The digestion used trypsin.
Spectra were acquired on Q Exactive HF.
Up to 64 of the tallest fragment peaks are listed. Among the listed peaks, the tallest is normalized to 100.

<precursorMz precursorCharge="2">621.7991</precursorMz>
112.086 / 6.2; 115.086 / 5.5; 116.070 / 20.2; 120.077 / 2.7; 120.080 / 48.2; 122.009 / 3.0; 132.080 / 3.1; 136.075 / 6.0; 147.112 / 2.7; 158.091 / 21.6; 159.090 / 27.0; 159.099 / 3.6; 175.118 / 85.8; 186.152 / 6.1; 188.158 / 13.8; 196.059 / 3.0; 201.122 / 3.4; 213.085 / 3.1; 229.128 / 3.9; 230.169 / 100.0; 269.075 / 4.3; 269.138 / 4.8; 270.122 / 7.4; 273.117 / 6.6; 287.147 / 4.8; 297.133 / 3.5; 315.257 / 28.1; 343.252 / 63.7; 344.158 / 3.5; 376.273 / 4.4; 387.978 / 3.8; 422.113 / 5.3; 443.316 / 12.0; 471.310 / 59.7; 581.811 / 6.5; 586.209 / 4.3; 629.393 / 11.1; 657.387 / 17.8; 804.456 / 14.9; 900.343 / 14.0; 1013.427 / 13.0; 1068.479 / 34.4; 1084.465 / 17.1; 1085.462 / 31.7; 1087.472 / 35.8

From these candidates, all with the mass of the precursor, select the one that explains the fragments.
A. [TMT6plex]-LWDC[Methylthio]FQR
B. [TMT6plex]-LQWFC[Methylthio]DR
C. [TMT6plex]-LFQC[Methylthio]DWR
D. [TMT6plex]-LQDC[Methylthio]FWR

B
Ion matches (b and y): 4 for A, 8 for B, 4 for C and 5 for D.

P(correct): 98%
Annotation: imm. R-NH3 (112.086), imm. F (120.080), y1-NH3+ (158.091), imm. W (159.090), y1+ (175.118), cleaved tag (230.169), y2-NH3+ (273.117), a1+ (315.257), b1+ (343.252), y3-NH3+ (422.113), a2+ (443.316), b2+ (471.310), y4+ (586.209), a3+ (629.393), b3+ (657.387), b4+ (804.456), y6+ (900.343), b6+ (1068.479)